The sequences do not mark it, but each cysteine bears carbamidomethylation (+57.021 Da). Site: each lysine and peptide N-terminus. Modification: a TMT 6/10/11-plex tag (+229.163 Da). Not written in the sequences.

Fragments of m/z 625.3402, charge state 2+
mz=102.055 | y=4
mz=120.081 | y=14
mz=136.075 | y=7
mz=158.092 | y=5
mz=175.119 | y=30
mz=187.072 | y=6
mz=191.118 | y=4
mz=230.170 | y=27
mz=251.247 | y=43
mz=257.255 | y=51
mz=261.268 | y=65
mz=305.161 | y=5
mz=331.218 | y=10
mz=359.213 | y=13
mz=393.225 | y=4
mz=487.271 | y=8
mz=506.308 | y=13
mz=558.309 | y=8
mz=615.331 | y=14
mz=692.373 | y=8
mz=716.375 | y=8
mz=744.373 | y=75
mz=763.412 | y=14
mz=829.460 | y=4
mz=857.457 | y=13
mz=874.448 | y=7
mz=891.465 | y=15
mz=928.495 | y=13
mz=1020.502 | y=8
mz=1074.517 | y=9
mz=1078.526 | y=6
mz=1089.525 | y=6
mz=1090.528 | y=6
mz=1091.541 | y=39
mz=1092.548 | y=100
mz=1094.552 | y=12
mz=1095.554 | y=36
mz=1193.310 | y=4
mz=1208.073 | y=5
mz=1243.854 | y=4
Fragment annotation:
175.119,y1
393.225,y3
506.308,y4
692.373,y6
763.412,y7
891.465,y8
359.213,b1
487.271,b2
558.309,b3
615.331,b4
744.373,b5
857.457,b6
928.495,b7
158.092,y1-NH3
305.161,y2-NH3
874.448,y8-NH3
331.218,a1
716.375,a5
829.460,a6
102.055,immonium E
120.081,immonium F
230.170,whole tag
Interpretation: EQAGEIAFR - firm, 99%
PTMs: only the fixed ones | Theoretical neutral mass: 1248.6665 Da | Intensity explained: 43% | Backbone bonds with an ion: 8 of 8 | Measured neutral mass: 1248.666 Da | Stretches of unproven order: none

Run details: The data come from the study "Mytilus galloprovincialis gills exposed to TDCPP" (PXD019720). The analysed material came from Mytilus galloprovincialis. The sample: run type: fraction series; material: gills; mixed conditions: control, solvent control (acetone) and TDCPP 10 µg/L at 7 and 28 days; extract: high pH reversed-phase peptide fraction; fraction: fraction 2. Protein cleavage by trypsin. Acquisition instrument: LTQ Orbitrap Elite.